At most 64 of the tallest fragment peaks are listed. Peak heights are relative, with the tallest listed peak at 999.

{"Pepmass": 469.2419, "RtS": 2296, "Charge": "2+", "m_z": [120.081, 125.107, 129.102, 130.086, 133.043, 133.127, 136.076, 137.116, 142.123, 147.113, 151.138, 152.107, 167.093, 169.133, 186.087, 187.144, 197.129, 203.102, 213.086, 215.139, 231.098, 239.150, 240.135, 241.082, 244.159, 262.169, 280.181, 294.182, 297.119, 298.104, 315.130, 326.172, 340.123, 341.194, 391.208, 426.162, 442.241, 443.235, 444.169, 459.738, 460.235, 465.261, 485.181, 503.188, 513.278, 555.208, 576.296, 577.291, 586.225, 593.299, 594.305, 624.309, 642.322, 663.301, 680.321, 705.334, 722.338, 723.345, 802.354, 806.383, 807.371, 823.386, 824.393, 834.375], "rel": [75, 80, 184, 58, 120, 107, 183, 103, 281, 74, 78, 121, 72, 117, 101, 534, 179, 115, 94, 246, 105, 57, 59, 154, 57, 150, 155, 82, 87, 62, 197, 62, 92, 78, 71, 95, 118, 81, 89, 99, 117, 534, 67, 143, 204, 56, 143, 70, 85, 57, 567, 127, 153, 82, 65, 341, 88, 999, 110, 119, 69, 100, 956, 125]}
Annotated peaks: 151.138 -> y1, 280.181 -> y2, 465.261 -> y4, 594.305 -> y5, 723.345 -> y6, 824.393 -> y7, 215.139 -> b2, 133.127 -> y1-H2O, 262.169 -> y2-H2O, 391.208 -> y3-NH3, 576.296 -> y5-H2O, 705.334 -> y6-H2O, 806.383 -> y7-H2O, 807.371 -> y7-NH3, 197.129 -> b2-H2O, 326.172 -> b3-H2O, 187.144 -> a2, 460.235 -> prec-H2O++, 186.087 -> internal GQ, 203.102 -> internal TE-CO, 213.086 -> internal TE-H2O, 231.098 -> internal TE, 297.119 -> internal EGQ-H2O, 315.130 -> internal EGQ
Shortlist:
  LTEEGQEK[Label:2H(4)] | 99%
PTMs: a SILAC label on K8 | Molecular formula: C38H60[2H]4N10O17 | Precursor error: -1.0 ppm | Bond coverage: 6 of 7 | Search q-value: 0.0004 | Protein's organism: Homo sapiens

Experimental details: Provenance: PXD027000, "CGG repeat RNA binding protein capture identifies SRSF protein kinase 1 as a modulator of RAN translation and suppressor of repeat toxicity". Organism: Homo sapiens. Proteins were proteolysed with trypsin. The instrument was Orbitrap Fusion, and the fragmentation method was HCD.